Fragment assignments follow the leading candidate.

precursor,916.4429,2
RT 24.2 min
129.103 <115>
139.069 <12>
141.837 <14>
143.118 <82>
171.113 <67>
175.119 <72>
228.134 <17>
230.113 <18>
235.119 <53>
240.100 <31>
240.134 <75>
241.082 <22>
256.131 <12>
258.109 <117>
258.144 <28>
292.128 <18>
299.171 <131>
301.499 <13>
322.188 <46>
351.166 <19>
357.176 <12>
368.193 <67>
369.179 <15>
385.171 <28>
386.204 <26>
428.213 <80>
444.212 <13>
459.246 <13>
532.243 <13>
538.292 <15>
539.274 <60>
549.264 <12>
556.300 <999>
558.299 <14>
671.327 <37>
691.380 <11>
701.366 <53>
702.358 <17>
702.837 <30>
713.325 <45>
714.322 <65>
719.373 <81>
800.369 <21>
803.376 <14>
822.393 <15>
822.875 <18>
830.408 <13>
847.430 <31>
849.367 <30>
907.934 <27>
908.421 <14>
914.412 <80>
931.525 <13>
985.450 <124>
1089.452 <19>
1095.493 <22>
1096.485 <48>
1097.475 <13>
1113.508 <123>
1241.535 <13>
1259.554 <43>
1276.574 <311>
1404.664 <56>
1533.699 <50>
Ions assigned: y1 +R = 175.119 | y2 +F = 322.188 | y3 +H = 459.246 | y5 +DP = 671.327 | y6 +E = 800.369 | y7 +N = 914.412 | y8 +A = 985.450 | y9 +Q = 1113.508 | y11 +KY = 1404.664 | y11²⁺ = 702.837 | y12 +E = 1533.699 | b2 +AV = 171.113 | b3 +Q = 299.171 | b4 +E = 428.213 | b6 +KY = 719.373 | b7 +Q = 847.430 | b11 = 1276.574 | y4-H2O = 538.292 | y9-H2O = 1095.493 | y9-NH3 = 1096.485 | y13-NH3²⁺ = 822.875 | b6-H2O = 701.366 | b7-NH3 = 830.408 | b11-NH3 = 1259.554 | a2 = 143.118 | a6 = 691.380 | p-NH3²⁺ = 907.934 | int. VQ = 228.134 | int. QE-CO = 230.113 | int. PH = 235.119 | int. QE-H2O = 240.100 | int. EK-H2O = 240.134 | int. QE = 258.109 | int. EK = 258.144 | int. YQ = 292.128 | int. VQE = 357.176 | int. QEK-H2O = 368.193 | int. QEK = 386.204 | int. QEKY = 549.264
Best match: AVQEKYQANEDPHFR
Posterior probability: 99%
Modifications: none
Precursor error: +3.5 ppm
Matched intensity: 57%
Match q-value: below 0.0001
Source protein: Superoxide dismutase, Ni (sodN, A0ABY6IBF2)
Measured neutral mass: 1830.871 Da

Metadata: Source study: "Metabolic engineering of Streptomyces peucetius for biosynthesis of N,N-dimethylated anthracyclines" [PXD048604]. Sample species: Streptomyces peucetius subsp. caesius. The sample was digested using trypsin. Mass spectrometer: Q Exactive HF. Fragmentation method: HCD.